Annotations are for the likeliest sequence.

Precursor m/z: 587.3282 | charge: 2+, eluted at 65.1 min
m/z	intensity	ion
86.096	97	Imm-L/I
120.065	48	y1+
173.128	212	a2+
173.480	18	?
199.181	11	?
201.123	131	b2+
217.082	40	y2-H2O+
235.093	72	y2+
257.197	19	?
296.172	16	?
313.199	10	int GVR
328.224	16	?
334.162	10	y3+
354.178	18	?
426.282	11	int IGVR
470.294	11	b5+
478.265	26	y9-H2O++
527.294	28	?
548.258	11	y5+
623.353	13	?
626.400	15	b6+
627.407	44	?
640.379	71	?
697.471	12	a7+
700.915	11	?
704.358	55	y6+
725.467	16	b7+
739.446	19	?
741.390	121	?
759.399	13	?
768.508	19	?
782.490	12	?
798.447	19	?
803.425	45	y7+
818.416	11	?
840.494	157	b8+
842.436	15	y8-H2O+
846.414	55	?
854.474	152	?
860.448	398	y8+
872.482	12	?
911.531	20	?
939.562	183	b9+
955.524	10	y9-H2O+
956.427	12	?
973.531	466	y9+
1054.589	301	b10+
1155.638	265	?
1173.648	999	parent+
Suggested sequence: SLIGVRVDVDT
Chance of being right: 99%
PTMs: none
Calculated monoisotopic mass: 1172.6401 Da
Mass error: +1.5 ppm
Share of listed intensity explained: 77%
Bonds covered: 9 of 10
Source protein: Endoplasmic reticulum membrane sensor NFE2L1 (NFE2L1, Q14494)
Precursor neutral mass: 1172.642 Da
Stretches of unproven order: S1-L2

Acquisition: The sample was taken from Homo sapiens. The study characterises the HLA class I immunopeptidome of an Ewing sarcoma cell line expressing HLA-A*02:01 to find presented epitopes of the tumour-associated antigen LOXHD1. Cells were analysed before and after interferon gamma exposure, and the eluted peptides were fractionated into pools before LC-MS. Sample details: run type: fraction series; strain: SK-N-MC expressing HLA-A*02:01; material: cells; health: Ewing sarcoma; treatment: untreated; extract: HLA class I peptides (bb7.2 immunoprecipitation); fraction: 1. The samples were not digested with a protease. Instrument used: Orbitrap Fusion.